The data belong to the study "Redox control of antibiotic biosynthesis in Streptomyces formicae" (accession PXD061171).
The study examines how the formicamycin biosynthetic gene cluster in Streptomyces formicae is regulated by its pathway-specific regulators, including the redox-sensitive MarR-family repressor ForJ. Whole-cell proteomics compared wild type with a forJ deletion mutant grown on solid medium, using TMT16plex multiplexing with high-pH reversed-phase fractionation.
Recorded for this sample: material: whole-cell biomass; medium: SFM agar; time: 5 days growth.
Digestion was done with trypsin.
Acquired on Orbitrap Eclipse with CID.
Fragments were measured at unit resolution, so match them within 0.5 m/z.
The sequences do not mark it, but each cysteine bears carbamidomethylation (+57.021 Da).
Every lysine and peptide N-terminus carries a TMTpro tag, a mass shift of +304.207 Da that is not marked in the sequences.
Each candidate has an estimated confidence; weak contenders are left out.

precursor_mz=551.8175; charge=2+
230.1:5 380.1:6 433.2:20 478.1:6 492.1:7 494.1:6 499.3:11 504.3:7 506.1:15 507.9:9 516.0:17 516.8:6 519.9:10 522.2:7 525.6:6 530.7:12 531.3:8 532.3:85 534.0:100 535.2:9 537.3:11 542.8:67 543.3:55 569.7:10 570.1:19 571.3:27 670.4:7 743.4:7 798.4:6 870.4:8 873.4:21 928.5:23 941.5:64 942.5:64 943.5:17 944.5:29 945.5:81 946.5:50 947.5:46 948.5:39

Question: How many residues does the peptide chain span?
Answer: 8 residues long.

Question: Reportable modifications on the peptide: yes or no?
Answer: No reportable modification.

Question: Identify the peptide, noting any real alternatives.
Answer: GAVPNGQR
Confidence: firm

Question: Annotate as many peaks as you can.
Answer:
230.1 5 unassigned
380.1 6 unassigned
433.2 20 b2
478.1 6 unassigned
492.1 7 unassigned
494.1 6 unassigned
499.3 11 unassigned
504.3 7 a3
506.1 15 unassigned
507.9 9 unassigned
516.0 17 unassigned
516.8 6 unassigned
519.9 10 unassigned
522.2 7 unassigned
525.6 6 unassigned
530.7 12 unassigned
531.3 8 unassigned
532.3 85 b3
534.0 100 unassigned
535.2 9 unassigned
537.3 11 unassigned
542.8 67 precursor-18^2
543.3 55 unassigned
569.7 10 unassigned
570.1 19 unassigned
571.3 27 y5
670.4 7 y6
743.4 7 b5
798.4 6 unassigned
870.4 8 unassigned
873.4 21 unassigned
928.5 23 b7
941.5 64 unassigned
942.5 64 unassigned
943.5 17 unassigned
944.5 29 unassigned
945.5 81 unassigned
946.5 50 unassigned
947.5 46 unassigned
948.5 39 unassigned